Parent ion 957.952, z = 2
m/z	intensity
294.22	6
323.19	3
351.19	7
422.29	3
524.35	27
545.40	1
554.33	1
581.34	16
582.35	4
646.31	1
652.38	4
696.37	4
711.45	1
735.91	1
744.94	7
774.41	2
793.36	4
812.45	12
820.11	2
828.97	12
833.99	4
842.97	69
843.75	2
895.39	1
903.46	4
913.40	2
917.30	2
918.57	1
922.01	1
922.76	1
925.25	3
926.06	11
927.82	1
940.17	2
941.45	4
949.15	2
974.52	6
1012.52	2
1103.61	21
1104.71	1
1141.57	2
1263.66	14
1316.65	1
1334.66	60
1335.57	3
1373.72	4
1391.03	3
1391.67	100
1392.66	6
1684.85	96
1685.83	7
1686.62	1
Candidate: [TMT6plex]-VTDTQEAEC[Carbamidomethyl]AGPPVPD
P(correct): 0.99
Mods: a TMT 6/10/11-plex tag on the N-terminus and carbamidomethylation on C9 | Elemental formula: C77[13C]4H128N19[15N]O31S | Explained intensity: 71% | Species: Homo sapiens | Peptide ends: one end was not made by the enzyme | Order taken from the database: V1-D3, T4-Q5, P12-V14, P15-D16
Ions assigned: 524.35 is y5, 581.34 is y6, 652.38 is y7, 812.45 is y8, 941.45 is y9, 545.40 is b3, 774.41 is b5, 903.46 is b6, 974.52 is b7, 1103.61 is b8, 1263.66 is b9, 1334.66 is b10, 1391.67 is b11, 1684.85 is b14, 1316.65 is b10-H2O, 1373.72 is b11-H2O, 582.35 is y6 13C, 1104.71 is b8 13C, 1335.57 is b10 13C, 1392.66 is b11 13C, 1685.83 is b14 13C

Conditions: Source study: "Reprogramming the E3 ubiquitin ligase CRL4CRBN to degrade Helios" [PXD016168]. Species sampled: Homo sapiens. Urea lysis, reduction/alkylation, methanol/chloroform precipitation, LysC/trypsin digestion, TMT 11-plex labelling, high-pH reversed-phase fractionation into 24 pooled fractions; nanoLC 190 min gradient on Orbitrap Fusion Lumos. Sample conditions: run type: fraction series; strain: Jurkat; material: cells; health: T-cell acute lymphoblastic leukemia cell line; time: 4 hours; tmt channels: vehicle (DMSO) x3, ALV1 1 µM, ALV2 1 µM; fraction: 8. Protein digestion was performed with trypsin. The measurements used Orbitrap Fusion Lumos as the mass spectrometer and CID for fragmentation. Fragment masses are of low resolution, good to about 0.5 m/z.